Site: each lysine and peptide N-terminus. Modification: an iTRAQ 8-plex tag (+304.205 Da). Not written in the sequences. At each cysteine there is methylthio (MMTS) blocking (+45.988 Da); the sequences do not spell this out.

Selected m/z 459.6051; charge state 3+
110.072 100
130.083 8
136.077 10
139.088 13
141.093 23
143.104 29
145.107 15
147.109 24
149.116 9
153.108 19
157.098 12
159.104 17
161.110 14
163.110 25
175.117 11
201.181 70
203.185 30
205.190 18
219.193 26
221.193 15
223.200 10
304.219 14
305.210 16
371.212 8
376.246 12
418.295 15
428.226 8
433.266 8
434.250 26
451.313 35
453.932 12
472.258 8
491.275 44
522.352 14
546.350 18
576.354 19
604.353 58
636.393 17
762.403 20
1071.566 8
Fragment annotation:
y1 +K: 451.31
y2 +A: 522.35
y3 +N: 636.39
b1 +E: 434.25
b2 +G: 491.28
b3 +L: 604.35
b4 2+ +H: 371.21
b5 2+ +N: 428.23
a3: 576.35
parent-NH3 3+: 453.93
immonium H: 110.07
cleaved tag: 305.21
Possible identities:
- EGLHNAK, confident
Modifications: only the fixed ones | Molecular formula: C46[13C]14H101N17[15N]2O17 | Calculated monoisotopic mass: 1375.8033 Da | Explained intensity: 42% | Backbone bonds with an ion: 6 of 6 | Source protein: Hexokinase-1 (HK1, P19367) | Order taken from the database: none

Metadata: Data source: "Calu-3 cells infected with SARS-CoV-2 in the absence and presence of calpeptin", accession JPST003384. The biological source of the sample is Homo sapiens. Recorded for this sample: strain: Calu-3; material: cells. The protease used was trypsin. Analysis was carried out on TripleTOF 5600.